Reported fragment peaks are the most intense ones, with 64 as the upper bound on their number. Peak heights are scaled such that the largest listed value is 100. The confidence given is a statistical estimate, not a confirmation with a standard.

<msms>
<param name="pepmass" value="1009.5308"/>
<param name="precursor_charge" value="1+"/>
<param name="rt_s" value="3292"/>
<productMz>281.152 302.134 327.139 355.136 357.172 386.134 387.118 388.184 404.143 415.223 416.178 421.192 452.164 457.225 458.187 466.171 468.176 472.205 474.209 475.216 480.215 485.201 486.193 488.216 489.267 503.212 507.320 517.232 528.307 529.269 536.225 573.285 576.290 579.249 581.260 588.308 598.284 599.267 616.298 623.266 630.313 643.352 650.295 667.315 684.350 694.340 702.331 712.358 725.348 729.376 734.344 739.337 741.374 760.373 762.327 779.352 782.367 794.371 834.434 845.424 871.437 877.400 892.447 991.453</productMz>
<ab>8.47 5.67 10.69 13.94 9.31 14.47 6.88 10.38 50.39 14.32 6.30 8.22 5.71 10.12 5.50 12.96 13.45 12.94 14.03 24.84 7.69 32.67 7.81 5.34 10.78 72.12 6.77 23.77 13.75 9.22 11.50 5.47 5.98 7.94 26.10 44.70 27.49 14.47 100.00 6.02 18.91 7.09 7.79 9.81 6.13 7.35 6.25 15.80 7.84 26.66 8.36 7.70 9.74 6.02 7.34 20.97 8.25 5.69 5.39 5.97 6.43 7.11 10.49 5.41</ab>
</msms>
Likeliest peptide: SNSDVIIYV
Reliability: firm
Close rivals: none close
Mods: none
Molecular formula: C45H72N10O16
Share of listed intensity explained: 52%
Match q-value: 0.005
Species: Homo sapiens
Observed mass: 1008.524 Da
Interpreted peaks:
* 281.152 = y_2
* 507.320 = y_4
* 404.143 = b_4
* 503.212 = b_5
* 616.298 = b_6
* 729.376 = b_7
* 892.447 = b_8
* 386.134 = b_4-H2O
* 387.118 = b_4-NH3
* 485.201 = b_5-H2O
* 598.284 = b_6-H2O
* 599.267 = b_6-NH3
* 712.358 = b_7-NH3
* 475.216 = a_5
* 588.308 = a_6
* 302.134 = int(SDV)
* 415.223 = int(SDVI)
* 416.178 = int(NSDV)

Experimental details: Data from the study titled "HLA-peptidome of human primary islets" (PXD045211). Organism: Homo sapiens. The sample: material: pancreatic islets; clinical group: non-diabetic donor; treatment: none (untreated); extract: HLA class I-bound peptides (W6/32 immunoprecipitation). No protease step here; the peptides were measured undigested. Data were collected on timsTOF SCP.